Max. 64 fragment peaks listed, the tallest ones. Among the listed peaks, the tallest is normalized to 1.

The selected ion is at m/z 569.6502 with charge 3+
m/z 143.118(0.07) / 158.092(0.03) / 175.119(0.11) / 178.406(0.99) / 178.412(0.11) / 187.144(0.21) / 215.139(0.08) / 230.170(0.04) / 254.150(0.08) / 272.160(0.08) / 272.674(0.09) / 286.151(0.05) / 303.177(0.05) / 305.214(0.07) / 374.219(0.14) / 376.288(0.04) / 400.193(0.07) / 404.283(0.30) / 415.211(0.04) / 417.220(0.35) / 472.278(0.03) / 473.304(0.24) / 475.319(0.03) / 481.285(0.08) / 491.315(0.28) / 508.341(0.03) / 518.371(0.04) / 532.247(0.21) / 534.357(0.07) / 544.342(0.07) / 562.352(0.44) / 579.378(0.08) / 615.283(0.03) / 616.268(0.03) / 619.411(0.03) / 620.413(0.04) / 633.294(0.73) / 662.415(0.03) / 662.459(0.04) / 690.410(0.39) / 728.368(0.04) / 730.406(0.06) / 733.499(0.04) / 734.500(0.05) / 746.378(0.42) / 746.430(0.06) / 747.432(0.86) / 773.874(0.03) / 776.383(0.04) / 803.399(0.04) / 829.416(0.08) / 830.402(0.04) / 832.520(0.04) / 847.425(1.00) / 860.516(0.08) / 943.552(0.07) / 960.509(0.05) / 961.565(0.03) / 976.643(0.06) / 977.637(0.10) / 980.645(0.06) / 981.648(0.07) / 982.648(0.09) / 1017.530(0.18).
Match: (+304.21)-VSAQGITLTDNQR - firm
Modified residues: a TMTpro tag on the N-terminus | Calculated monoisotopic mass: 1705.9284 Da | Mass error: +0.2 ppm | Bond coverage: 12 of 12 | Neutral mass: 1705.929 Da
Fragment annotation: y1 at 175.12; y2 at 303.18; y3 at 417.22; y4 at 532.25; y5 at 633.29; y6 at 746.38; y7 at 847.43; y8 at 960.51; y9 at 1017.53; b1 at 404.28; b2 at 491.32; b3 at 562.35; b4 at 690.41; b5 at 747.43; b6 at 860.52; b7 at 961.57; y1-NH3 at 158.09; y2-NH3 at 286.15; y3-NH3 at 400.19; y5-H2O at 615.28; y5-NH3 at 616.27; y6-H2O at 728.37; y7-H2O at 829.42; y7-NH3 at 830.40; y7-H2O++ at 415.21; b2-H2O at 473.30; b3-H2O at 544.34; b5-NH3 at 730.41; b7-H2O at 943.55; a1 at 376.29; a3 at 534.36; a4 at 662.42; a6 at 832.52; internal-IT-CO at 187.14; internal-IT at 215.14; internal-GIT-H2O at 254.15; internal-GIT at 272.16; intact tag at 305.21

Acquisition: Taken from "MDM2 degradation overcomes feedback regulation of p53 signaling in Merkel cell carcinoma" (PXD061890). Organism: Homo sapiens. The protein sample was treated with trypsin for digestion. The peptide ions were fragmented by HCD; the mass spectrometer was Orbitrap Fusion Lumos.